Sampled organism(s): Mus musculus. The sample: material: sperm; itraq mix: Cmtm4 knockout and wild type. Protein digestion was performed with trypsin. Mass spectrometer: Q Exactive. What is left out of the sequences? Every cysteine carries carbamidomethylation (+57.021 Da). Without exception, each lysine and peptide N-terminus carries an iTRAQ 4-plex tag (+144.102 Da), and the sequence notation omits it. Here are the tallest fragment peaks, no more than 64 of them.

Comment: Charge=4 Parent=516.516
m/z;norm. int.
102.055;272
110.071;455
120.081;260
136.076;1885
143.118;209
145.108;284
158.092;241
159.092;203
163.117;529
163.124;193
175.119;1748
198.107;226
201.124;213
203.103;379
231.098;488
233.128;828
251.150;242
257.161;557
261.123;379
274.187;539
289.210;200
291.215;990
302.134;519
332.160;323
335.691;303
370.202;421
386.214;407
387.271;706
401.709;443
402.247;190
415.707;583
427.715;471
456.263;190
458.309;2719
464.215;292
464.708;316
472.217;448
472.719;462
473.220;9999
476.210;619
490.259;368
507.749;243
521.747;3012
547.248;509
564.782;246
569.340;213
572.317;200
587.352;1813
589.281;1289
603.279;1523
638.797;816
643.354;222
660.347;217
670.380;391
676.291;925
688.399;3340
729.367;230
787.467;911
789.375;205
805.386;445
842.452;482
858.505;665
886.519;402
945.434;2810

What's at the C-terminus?
It is arginine (R).

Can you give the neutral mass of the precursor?
2062.035 Da = 4 × (m/z − 1.00728).

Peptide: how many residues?
A total of 17 residues.

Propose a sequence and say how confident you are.
RPSANCDPYAVTEAIVR 0.99

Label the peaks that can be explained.
175.119 = y1, 274.187 = y2, 387.271 = y3, 458.309 = y4, 587.352 = y5, 688.399 = y6, 787.467 = y7, 858.505 = y8, 670.380 = b5, 335.691 = b5++, 415.707 = b6++, 945.434 = b7, 473.220 = b7++, 521.747 = b8++, 603.279 = b9++, 638.797 = b10++, 158.092 = y1-NH3, 257.161 = y2-NH3, 569.340 = y5-H2O, 464.215 = b7-H2O++, 464.708 = b7-NH3++, 201.124 = internal VT, 203.103 = internal TE-CO, 231.098 = internal TE, 233.128 = internal PY-CO, 261.123 = internal PY, 302.134 = internal TEA, 332.160 = internal PYA, 102.055 = Imm-E, 136.076 = Imm-Y, 145.108 = cleaved tag